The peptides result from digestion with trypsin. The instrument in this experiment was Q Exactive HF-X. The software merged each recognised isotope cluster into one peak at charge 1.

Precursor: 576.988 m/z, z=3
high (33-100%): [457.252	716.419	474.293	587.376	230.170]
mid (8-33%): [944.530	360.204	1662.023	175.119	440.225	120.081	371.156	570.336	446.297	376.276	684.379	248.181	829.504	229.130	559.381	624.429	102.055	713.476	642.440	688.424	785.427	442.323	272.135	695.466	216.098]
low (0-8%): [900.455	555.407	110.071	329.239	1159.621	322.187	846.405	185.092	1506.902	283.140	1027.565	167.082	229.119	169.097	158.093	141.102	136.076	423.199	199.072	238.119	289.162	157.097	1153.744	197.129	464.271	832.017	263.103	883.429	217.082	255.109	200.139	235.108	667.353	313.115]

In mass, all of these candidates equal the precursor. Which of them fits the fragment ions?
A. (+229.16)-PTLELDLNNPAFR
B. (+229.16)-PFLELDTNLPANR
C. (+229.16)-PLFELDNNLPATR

B, peptide (+229.16)-PFLELDTNLPANR. Count the b and y ions that match: 2 for A, 15 for B and 7 for C.

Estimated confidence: 99%
Peak annotations: 457.252 -> y4, 716.419 -> b4, 474.293 -> b2, 587.376 -> b3, 230.170 -> tag ion, 944.530 -> b6, 360.204 -> y3, 175.119 -> y1, 440.225 -> y4-NH3, 120.081 -> imm F, 570.336 -> y5, 446.297 -> a2, 684.379 -> y6, 829.504 -> b5, 229.130 -> y4++, 559.381 -> a3, 102.055 -> imm E, 688.424 -> a4, 785.427 -> y7, 272.135 -> y2-NH3, 216.098 -> internal TN, 900.455 -> y8, 1159.621 -> b8, 283.140 -> internal PAN, 1027.565 -> b7-H2O, 229.119 -> internal LD, 169.097 -> internal PA, 158.093 -> y1-NH3, 141.102 -> internal PA-CO, 199.072 -> internal DT-H2O, 289.162 -> y2, 883.429 -> y8-NH3, 217.082 -> internal DT, 667.353 -> y6-NH3